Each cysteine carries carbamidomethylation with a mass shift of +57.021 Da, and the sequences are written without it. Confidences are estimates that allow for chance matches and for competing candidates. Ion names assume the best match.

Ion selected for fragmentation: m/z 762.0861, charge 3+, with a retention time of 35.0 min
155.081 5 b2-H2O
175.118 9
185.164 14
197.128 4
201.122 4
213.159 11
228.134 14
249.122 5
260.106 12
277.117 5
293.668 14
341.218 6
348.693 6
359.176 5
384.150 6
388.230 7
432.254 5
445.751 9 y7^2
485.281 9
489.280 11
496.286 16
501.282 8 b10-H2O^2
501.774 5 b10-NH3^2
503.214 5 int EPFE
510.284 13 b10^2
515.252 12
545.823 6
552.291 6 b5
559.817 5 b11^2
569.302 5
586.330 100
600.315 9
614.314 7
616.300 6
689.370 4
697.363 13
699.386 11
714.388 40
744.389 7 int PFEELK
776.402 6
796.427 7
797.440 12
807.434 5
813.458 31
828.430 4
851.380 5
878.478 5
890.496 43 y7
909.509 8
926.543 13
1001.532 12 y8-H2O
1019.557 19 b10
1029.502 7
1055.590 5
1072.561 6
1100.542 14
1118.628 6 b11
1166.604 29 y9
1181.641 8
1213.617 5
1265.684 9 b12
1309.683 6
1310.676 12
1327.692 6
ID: ATNHKPLTGVVFEPFEELKK, high, 90%
Mods: none
Molecular formula: C106H166N26O30
Calculated monoisotopic mass: 2283.2263 Da
Matched intensity: 25%
Bond coverage: 5 of 19
Neutral mass: 2283.236 Da

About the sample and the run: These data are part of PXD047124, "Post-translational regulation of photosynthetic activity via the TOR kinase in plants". Species: Nicotiana benthamiana. Conditions of this sample: material: leaf; treatment: AZD-8055 (TOR inhibitor); dose: 10 µM. Protease for the digest: trypsin. Instrument: Q Exactive, HCD.